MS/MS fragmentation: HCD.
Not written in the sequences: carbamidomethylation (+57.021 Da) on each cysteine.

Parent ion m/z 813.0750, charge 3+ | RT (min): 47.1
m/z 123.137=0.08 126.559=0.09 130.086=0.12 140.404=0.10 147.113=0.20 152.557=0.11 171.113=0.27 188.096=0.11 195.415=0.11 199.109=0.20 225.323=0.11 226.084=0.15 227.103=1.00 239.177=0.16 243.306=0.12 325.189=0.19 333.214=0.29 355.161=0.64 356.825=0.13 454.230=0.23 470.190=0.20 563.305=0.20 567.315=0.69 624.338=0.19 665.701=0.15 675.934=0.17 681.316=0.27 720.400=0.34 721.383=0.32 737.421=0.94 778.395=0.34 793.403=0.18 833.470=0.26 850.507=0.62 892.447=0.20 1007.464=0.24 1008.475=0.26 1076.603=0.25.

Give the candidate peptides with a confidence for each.
  VAIPLNELPEPEQDNGGTTESVK 99%

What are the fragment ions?
147.113 → y1 +K
333.214 → y3 +SV
563.305 → y5 +TE
721.383 → y7 +GT
778.395 → y8 +G
892.447 → y9 +N
1007.464 → y10 +D
681.316 → y13 2+ +PEQ
171.113 → b2 +VA
737.421 → b7
850.507 → b8 +L
1076.603 → b10 +PE
130.086 → y1-NH3
720.400 → b7-NH3
833.470 → b8-NH3
199.109 → internal-PE-CO
227.103 → internal-PE
325.189 → internal-PLN
355.161 → internal-PEQ
454.230 → internal-PLNE
470.190 → internal-PEQD
567.315 → internal-PLNEL
1008.475 → y10 iso1

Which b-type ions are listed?
b2, b7, b8 and b10.

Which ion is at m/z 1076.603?
The ion b10 accounts for m/z 1076.603: the first 10 residues (VAIPLNELPE), charge 1+.

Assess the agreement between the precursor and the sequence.
The error is +0.5 ppm, given a calculated m/z of 813.0746.